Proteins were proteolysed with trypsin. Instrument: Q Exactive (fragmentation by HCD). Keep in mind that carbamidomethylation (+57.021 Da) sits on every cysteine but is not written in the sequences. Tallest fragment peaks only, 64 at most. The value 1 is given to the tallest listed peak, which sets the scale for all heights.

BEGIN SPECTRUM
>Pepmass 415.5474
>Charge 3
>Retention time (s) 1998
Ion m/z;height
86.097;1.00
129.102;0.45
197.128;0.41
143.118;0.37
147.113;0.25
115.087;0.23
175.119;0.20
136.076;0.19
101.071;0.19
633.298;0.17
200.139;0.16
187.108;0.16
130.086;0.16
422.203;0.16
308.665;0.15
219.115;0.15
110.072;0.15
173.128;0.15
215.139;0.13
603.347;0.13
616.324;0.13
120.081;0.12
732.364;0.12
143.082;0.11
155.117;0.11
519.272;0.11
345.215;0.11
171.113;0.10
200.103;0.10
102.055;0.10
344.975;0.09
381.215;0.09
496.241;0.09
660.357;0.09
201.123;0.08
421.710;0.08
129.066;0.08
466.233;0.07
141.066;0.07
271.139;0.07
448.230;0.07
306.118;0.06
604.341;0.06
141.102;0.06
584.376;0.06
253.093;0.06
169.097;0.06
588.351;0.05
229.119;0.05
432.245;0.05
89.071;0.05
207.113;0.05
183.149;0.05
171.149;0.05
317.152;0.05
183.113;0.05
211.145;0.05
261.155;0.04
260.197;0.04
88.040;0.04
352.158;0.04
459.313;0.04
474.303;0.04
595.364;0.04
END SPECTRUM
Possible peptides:
- ELAAQVHDSFK, near certain
PTMs: none; Monoisotopic mass: 1243.6197 Da; Precursor error: +0.5 ppm; Explained intensity: 44%; Bond coverage: 6 of 10; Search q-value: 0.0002; Neutral mass: 1243.620 Da; Order taken from the database: E1-A3, A4-Q5, S9-F10
Fragment matches: y1 147.113; y3 381.215; y4 496.241; y5 633.298; y5^2+ 317.152; y6 732.364; y8^2+ 466.233; y1-H2O 129.102; y1-NH3 130.086; y7-H2O^2+ 421.710; y7-NH3^2+ 422.203; a1 102.055; a2 215.139; internal-AAQ 271.139; internal-VHD 352.158; L/I immonium 86.097; D immonium 88.040; Q immonium 101.071; H immonium 110.072; F immonium 120.081